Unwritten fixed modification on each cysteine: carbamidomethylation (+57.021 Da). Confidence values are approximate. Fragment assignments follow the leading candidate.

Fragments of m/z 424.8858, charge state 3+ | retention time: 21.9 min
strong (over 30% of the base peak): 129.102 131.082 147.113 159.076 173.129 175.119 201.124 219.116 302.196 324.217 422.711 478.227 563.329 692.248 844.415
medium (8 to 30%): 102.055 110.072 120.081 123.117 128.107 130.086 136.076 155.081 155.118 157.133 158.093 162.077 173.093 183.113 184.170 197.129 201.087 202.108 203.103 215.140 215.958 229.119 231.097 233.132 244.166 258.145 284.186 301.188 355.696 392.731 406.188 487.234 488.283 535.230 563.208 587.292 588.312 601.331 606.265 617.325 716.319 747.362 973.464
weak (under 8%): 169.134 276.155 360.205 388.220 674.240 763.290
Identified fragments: a2 at 173.129 | y7++ at 422.711 | b2 at 201.124 | y7 at 844.415 | y1-H2O at 129.102 | y1 at 147.113 | y8-H2O++ at 478.227 | y3++ at 203.103 | immonium E at 102.055 | y1-NH3 at 130.086 | b2-H2O at 183.113 | y8 at 973.464 | y6 at 747.362 | y8++ at 487.234 | y10++ at 587.292 | y2-H2O at 258.145 | y2 at 276.155
Sequences that fit:
- VTVEPGEREEK [0.99]
Modified residues: none; Elemental formula: C53H89N15O21; Monoisotopic mass: 1271.6357 Da; Mass error: -0.1 ppm; Intensity explained: 38%; Bond coverage: 8 of 10; Measured neutral mass: 1271.636 Da; Order taken from the database: G6-R8

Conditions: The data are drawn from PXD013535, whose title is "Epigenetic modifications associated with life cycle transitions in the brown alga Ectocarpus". This one is from Ectocarpus siliculosus. The study surveys histone post-translational modifications in the brown alga Ectocarpus by mass spectrometry of gel-purified histones. It combines this census with ChIP-seq and RNA-seq of sporophyte and gametophyte generations to relate histone marks to generation-biased gene expression. The deposited runs are identification runs. Sample details: strain: Ec32; material: histones from isolated nuclei; extract: acid-extracted histones, SDS-PAGE gel band, protease digest. Proteins were proteolysed with trypsin. For these measurements the instrument was Q Exactive HF-X and fragmentation was done by HCD.